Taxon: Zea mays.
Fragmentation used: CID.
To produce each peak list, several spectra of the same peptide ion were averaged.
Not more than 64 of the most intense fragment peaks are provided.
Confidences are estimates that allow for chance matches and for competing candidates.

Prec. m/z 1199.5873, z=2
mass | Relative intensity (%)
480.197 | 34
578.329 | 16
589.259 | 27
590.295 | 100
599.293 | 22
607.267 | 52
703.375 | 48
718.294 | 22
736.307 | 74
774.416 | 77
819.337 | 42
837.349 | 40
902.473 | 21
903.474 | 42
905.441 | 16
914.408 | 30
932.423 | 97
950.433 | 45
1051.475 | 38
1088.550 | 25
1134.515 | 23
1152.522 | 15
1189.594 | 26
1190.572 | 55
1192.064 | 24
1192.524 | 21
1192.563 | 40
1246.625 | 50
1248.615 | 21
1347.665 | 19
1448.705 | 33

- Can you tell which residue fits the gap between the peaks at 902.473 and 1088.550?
  gap=186.077; residue=tryptophan (W); residue mass=186.079

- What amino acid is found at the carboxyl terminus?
  R, arginine.

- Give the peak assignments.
  y5 590.30; y6 +L 703.38; y7 +A 774.42; y8 +Q 902.47; y9 +W 1088.55; y10 +T 1189.59; y11 +G 1246.63; y12 +T 1347.67; y13 +T 1448.71; b6 607.27; b7 +E 736.31; b8 +T 837.35; b9 +I 950.43; b10 +T 1051.48; b11 +T 1152.52; b6-H2O 589.26; b7-H2O 718.29; b8-H2O 819.34; b9-H2O 932.42; b11-H2O 1134.52; p-H2O²⁺ 1190.57

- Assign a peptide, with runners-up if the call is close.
  AFDSSVETITTGTWQALGTAWR
Reliability: 0.99